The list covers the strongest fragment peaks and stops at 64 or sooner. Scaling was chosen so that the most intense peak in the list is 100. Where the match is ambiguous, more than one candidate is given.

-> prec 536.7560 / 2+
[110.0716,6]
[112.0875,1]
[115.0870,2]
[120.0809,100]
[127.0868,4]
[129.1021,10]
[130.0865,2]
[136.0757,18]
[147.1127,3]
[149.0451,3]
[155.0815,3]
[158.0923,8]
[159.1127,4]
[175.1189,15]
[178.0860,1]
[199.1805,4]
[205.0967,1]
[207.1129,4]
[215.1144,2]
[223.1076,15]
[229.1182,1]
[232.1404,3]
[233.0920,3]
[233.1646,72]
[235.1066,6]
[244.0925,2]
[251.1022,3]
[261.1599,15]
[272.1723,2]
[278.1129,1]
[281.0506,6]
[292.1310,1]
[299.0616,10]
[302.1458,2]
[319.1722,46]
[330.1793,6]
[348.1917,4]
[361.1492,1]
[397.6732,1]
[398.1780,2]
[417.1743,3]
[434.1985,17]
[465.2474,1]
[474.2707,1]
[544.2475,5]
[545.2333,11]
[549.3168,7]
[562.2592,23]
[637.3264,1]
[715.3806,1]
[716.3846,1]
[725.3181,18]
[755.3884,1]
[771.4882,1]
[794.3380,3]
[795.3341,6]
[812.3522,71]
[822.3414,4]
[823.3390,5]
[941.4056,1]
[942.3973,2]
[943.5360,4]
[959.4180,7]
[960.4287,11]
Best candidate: LFSYQDSGR - confident, 99%
Chemical formula: C47H69N13O16 | Monoisotopic mass: 1071.4985 Da | Precursor error: -1.0 ppm | Intensity explained: 83% | Protein match: Thrombospondin-3 (THBS3, P49746) | Protein positions: 795-803 | Measured neutral mass: 1071.497 Da
Assignments: 120.0809 = imm F, 233.1646 = a2, 812.3522 = y7, 319.1722 = y3, 562.2592 = y5, 136.0757 = imm Y, 725.3181 = y6, 434.1985 = y4, 261.1599 = b2, 175.1189 = y1, 223.1076 = int SY-CO, 545.2333 = y5-NH3, 158.0923 = y1-NH3, 959.4180 = y8, 795.3341 = y7-NH3, 330.1793 = b3-H2O, 235.1066 = int FS, 544.2475 = y5-H2O, 348.1917 = b3, 207.1129 = int FS-CO, 232.1404 = y2, 417.1743 = y4-NH3, 794.3380 = y7-H2O, 233.0920 = int SY-H2O, 251.1022 = int SY, 942.3973 = y8-NH3, 215.1144 = y2-NH3, 302.1458 = y3-NH3, 244.0925 = int QD, 292.1310 = int YQ, 112.0875 = imm R-NH3, 397.6732 = y7-H2O++, 941.4056 = y8-H2O

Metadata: Organism of origin: Homo sapiens. Fragmented using HCD.